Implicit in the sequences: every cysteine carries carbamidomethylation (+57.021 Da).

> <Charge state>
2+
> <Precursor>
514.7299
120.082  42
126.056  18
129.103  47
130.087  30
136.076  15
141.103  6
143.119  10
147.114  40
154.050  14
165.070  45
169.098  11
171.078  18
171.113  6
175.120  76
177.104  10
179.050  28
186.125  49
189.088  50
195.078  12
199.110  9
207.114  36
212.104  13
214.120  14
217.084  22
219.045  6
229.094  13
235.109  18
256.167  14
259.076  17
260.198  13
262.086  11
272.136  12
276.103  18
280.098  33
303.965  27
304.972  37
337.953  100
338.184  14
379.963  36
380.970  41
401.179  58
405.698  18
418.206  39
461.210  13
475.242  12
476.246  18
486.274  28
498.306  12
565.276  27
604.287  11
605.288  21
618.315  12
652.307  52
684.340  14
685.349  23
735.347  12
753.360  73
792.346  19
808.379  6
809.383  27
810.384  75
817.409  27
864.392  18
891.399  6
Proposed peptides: {"M(+15.99)QTSFGADR": "firm, 99%"}
Modified residues: oxidation on M1
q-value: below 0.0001
Order not shown by the fragments: M1-Q2, G6-D8
Annotation:
- 175.12: y1
- 418.21: y4
- 565.28: y5
- 652.31: y6
- 753.36: y7
- 276.10: b2
- 272.14: y2-H2O
- 401.18: y4-NH3
- 735.35: y7-H2O
- 864.39: y8-NH3
- 212.10: b2-CH4SO
- 259.08: b2-NH3
- 120.08: immonium F

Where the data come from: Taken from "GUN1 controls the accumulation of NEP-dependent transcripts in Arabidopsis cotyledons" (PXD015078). Organism(s): Arabidopsis thaliana. Soluble protein extracts from 6-day-old seedlings grown on plates with or without the plastid translation inhibitor lincomycin were analysed by DDA proteomics to find chloroplast transit peptide fragments. Wild type and gun1 mutants were compared; the runs here are wild type (Col-0) only. Soluble proteins from ground 6 DAS seedlings in HEPES buffer, short SDS-PAGE, in-gel trypsin digestion; nanoLC on a 40 cm C18 column, 60 min gradient, Q Exactive HF DDA (top 30). Sample details: strain: Col-0; genotype: wild type; material: seedlings (cotyledons); treatment: lincomycin; time: 6 days after sowing; extract: soluble protein fraction. Proteolytic enzyme: trypsin.